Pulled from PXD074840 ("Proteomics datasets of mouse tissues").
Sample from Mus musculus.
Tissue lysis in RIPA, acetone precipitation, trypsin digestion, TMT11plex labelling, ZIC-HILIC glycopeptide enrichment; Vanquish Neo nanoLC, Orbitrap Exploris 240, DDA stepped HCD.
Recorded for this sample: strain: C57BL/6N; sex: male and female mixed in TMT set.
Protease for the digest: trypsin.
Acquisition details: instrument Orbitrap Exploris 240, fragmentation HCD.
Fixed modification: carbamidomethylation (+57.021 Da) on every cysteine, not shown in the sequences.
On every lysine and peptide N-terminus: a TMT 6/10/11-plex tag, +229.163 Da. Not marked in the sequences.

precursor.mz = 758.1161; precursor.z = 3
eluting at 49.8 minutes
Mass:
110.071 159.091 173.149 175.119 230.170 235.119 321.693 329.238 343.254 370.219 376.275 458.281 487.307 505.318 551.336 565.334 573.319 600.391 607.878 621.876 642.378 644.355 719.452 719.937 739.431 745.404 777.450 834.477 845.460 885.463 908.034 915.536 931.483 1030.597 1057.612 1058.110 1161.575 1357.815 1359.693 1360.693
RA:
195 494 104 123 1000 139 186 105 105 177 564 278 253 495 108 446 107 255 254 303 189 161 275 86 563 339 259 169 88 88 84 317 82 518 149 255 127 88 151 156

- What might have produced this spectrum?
  * IDQEGKIPVDTLEK (99%)

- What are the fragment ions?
    376.275 y1
  505.318 y2
  719.452 y4
  834.477 y5
  1030.597 y7
  908.034 y12(2+)
  343.254 b1
  458.281 b2
  565.334 b6(2+)
  621.876 b7(2+)
  719.937 b9(2+)
  777.450 b10(2+)
  487.307 y2-H2O
  600.391 y3-H2O
  915.536 y6-H2O
  230.170 whole tag

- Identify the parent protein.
  Complex I assembly factor ACAD9, mitochondrial (Acad9, Q8JZN5), residues 91 to 104.

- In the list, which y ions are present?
  y1, y2, y4, y5, y7 and y12.